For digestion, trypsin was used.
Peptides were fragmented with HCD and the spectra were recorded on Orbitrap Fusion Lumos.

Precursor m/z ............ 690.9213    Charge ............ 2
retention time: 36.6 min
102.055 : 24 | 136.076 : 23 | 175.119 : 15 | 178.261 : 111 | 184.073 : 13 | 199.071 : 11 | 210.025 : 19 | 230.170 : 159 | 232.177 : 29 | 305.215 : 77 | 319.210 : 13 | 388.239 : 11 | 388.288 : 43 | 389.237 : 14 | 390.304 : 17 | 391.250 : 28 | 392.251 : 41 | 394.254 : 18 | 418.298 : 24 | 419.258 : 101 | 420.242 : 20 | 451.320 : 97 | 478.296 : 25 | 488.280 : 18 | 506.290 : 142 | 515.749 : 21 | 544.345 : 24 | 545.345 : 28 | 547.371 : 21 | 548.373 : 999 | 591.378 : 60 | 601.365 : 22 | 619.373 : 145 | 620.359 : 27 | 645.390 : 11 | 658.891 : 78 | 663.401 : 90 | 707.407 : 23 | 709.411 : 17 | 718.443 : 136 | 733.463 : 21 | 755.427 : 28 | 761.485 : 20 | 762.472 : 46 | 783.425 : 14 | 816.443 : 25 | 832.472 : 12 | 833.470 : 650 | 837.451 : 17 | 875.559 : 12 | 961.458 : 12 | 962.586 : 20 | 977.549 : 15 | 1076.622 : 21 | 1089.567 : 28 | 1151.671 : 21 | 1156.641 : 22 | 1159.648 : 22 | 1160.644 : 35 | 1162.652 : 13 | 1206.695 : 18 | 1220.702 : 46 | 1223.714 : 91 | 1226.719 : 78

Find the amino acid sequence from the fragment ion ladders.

The precursor at m/z 690.9213, charge 2+, has a neutral mass of 1379.828 Da.

y series, read from the C-terminus, starting from water plus a proton (19.018):
y1 451.320: +432.302 = K(+304.21)
y2 548.373: +97.053 = P
y3 663.401: +115.028 = D
y4 762.472: +99.071 = V
y5 875.559: +113.087 = L/I
y6 962.586: +87.027 = S
Interval from the last y ion to the full peptide (MH+): 418.25 = N with the terminal +304.21

b ladder, read from the N-terminal end, beginning with a proton (1.007):
b1 419.258: +418.251 = N with the terminal +304.21
b2 506.290: +87.032 = S
b3 619.373: +113.083 = L/I
b4 718.443: +99.070 = V
b5 833.470: +115.027 = D
(MH+ - H2O) less the final b ion: 529.35 = a gap consistent with K(+304.21) + P

The peptide that matches is [TMTpro]-NSIVDPK[TMTpro], with a calculated mass of 1379.827 Da. The ladders do not distinguish L from I.

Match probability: 99%
Matched peaks:
451.320  y1
548.373  y2
663.401  y3
762.472  y4
875.559  y5
962.586  y6
419.258  b1
506.290  b2
619.373  b3
718.443  b4
833.470  b5
645.390  y3-18
488.280  b2-18
601.365  b3-18
816.443  b5-17
478.296  a2
591.378  a3
305.215  whole tag